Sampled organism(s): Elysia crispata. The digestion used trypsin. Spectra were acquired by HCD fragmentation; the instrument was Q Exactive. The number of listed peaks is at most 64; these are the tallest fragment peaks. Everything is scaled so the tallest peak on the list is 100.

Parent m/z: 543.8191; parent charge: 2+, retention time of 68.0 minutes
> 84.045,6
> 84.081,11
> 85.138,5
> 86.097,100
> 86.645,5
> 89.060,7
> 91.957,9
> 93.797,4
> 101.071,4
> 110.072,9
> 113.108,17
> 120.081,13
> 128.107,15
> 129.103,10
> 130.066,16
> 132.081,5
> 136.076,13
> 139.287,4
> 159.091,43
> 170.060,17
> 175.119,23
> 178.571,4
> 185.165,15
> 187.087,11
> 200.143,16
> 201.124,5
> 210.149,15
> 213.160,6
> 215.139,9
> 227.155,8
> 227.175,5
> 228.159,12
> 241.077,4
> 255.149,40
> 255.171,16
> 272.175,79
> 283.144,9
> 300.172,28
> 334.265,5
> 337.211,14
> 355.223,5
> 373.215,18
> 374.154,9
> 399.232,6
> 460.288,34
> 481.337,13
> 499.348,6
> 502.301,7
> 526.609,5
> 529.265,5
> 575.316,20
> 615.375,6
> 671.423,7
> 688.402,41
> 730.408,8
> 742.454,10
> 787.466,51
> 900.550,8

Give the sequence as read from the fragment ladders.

Precursor m/z 543.8191, charge 2+, neutral mass 1085.624 Da.

y series, C-terminal residue first, counted from water plus a proton (19.018):
y1 175.119: +156.101 = R
y ion 460.288: +285.169 = a stretch that the mass alone does not identify
y ion 575.316: +115.028 = D
y ion 688.402: +113.086 = L/I
y ion 787.466: +99.064 = V
y ion 900.550: +113.084 = L/I
What is left from the last y ion to MH+: 186.08 = W

Reading, N- to C-terminus: WLVLD[gap 285.169]R (unresolved stretches are given as masses). L = Leu or Ile.

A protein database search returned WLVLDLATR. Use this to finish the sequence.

285.169 Da is LAT, whose residues add up to 285.169.
Peptide mass: 1085.623 Da (calculated).

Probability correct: 0.99
Assigned peaks: 86.097: Imm-L/I; 159.091: Imm-W; 175.119: y1+; 185.165: LV-CO internal; 213.160: LV internal; 272.175: a2+; 300.172: b2+; 460.288: y4+; 575.316: y5+; 688.402: y6+; 787.466: y7+; 900.550: y8+